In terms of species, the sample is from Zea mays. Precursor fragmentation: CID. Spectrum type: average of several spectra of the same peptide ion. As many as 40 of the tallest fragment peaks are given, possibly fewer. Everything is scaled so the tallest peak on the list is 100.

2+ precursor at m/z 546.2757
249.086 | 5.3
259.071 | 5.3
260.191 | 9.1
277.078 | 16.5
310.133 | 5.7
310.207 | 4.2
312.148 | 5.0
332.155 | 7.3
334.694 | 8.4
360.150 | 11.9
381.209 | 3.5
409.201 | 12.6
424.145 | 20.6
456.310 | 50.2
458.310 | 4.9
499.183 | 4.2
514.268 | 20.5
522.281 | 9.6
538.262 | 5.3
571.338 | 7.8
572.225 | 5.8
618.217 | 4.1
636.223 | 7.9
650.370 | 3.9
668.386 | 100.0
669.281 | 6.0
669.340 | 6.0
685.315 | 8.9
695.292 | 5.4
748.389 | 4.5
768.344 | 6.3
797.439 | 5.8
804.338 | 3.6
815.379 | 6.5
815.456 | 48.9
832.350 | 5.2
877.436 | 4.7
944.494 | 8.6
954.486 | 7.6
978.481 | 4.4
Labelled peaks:
  249.086 a2
  259.071 b2-18
  260.191 y2
  277.078 b2
  310.133 internal-PDP
  310.207 internal-PVI
  312.148 internal-DPV
  334.694 y6^2+
  360.150 b3-64
  409.201 internal-PDPV
  424.145 b3
  456.310 y4
  514.268 precursor-64^2+
  522.281 internal-PDPVI
  571.338 y5
  572.225 b5-64
  618.217 b5-18
  636.223 b5
  650.370 y6-18
  668.386 y6
  669.281 b6-64
  768.344 b7-64
  797.439 y7-18
  804.338 a7
  815.456 y7
  832.350 b7
  944.494 y8
Peptide call: M[Oxidation]EFPDPVIK (0.99)
Mods: oxidation on M1
Molecular formula: C50H78N10O15S
Theoretical neutral mass: 1090.5369 Da
Explained intensity: 85%
Bond coverage: 6 of 8
Order not fixed by the main ion series: P6-V7, I8-K9